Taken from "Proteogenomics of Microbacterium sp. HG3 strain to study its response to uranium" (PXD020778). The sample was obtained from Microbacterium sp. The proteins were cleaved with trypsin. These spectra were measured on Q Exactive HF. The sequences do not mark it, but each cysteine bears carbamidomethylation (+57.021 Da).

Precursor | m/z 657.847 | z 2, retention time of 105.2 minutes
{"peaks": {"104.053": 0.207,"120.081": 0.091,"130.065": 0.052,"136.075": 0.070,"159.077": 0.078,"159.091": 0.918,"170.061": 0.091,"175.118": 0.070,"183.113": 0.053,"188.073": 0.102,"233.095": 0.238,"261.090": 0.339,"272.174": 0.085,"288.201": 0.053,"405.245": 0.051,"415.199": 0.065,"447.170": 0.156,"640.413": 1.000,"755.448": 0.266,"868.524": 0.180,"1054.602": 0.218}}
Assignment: MEWLDPLALAR, probability 0.99
Modifications: none; Calculated mass: 1313.6802 Da; Explained intensity: 83%; Backbone bonds with an ion: 5 of 10; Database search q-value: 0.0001
Annotated peaks: 640.413 y6, 159.091 Imm-W, 261.090 b2, 755.448 y7, 233.095 a2, 1054.602 y9, 104.053 Imm-M, 868.524 y8, 447.170 b3, 175.118 y1, 415.199 WLD internal